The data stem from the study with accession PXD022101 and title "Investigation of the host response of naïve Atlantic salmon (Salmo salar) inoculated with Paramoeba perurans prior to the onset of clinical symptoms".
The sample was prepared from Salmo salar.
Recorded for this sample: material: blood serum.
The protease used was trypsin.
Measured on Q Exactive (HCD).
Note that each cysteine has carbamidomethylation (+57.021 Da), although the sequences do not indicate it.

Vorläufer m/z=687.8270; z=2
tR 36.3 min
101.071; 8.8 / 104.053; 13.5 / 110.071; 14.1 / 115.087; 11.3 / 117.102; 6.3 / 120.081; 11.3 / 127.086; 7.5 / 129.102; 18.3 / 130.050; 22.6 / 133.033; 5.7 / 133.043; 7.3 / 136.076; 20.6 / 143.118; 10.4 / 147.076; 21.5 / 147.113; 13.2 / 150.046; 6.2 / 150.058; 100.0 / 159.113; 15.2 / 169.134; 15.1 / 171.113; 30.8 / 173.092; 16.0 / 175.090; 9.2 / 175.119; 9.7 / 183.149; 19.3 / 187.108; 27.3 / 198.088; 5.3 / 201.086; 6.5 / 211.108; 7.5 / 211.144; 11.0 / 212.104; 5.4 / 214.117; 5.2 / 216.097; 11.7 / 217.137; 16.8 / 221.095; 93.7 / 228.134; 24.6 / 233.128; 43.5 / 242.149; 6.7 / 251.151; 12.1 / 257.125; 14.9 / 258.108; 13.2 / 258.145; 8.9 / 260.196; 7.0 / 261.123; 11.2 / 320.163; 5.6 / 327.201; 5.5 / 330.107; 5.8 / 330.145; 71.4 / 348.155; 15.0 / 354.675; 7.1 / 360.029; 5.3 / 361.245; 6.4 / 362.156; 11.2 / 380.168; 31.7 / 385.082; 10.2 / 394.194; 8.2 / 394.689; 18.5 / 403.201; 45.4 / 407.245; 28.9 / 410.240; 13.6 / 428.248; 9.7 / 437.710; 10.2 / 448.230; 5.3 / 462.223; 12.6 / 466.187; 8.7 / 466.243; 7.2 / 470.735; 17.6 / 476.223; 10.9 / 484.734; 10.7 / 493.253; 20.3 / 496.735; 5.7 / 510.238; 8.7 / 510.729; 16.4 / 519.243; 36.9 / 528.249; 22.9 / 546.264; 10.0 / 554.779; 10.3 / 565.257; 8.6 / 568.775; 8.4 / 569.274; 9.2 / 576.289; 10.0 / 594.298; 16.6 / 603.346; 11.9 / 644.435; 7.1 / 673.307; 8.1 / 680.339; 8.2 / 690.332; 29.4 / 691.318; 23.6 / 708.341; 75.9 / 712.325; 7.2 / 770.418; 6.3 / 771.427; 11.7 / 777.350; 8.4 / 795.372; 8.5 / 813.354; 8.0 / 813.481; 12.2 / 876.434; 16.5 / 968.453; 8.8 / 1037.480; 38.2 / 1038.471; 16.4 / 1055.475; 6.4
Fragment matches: 150.058 = y1 +M; 221.095 = y2 +A; 320.163 = y3 +V; 380.168 = b3 +NQH; 493.253 = b4 +L; 594.298 = b5 +T; 708.341 = b6 +N; 354.675 = b6++; 403.201 = b7++ +P; 968.453 = b8 +Y; 484.734 = b8++; 528.249 = b9++ +S; 362.156 = b3-H2O; 476.223 = b4-NH3; 576.289 = b5-H2O; 690.332 = b6-H2O; 691.318 = b6-NH3; 394.194 = b7-H2O++; 394.689 = b7-NH3++; 1037.480 = b9-H2O; 1038.471 = b9-NH3; 519.243 = b9-H2O++; 568.775 = b10-H2O++; 569.274 = b10-NH3++; 143.118 = int. VA-CO; 159.113 = int. SV-CO; 171.113 = int. VA; 187.108 = int. SV; 198.088 = int. TN-H2O; 212.104 = int. NP; 216.097 = int. TN; 233.128 = int. PY-CO; 251.151 = int. HL; 258.145 = int. SVA; 261.123 = int. PY; 330.145 = int. PYS-H2O; 348.155 = int. PYS; 466.243 = int. HLTN; 101.071 = imm Q; 104.053 = imm M; 110.071 = imm H; 136.076 = imm Y
Suggested sequence: NQHLTNPYSVAM
How sure: 0.99
Modified residues: none | Molecular formula: C59H91N17O19S | Error: -0.2 ppm | Bond coverage: 9 of 11 | Organism: Salmo salar | Observed mass: 1373.639 Da | Specificity: one end was not made by the enzyme | Stretches of unproven order: N1-H3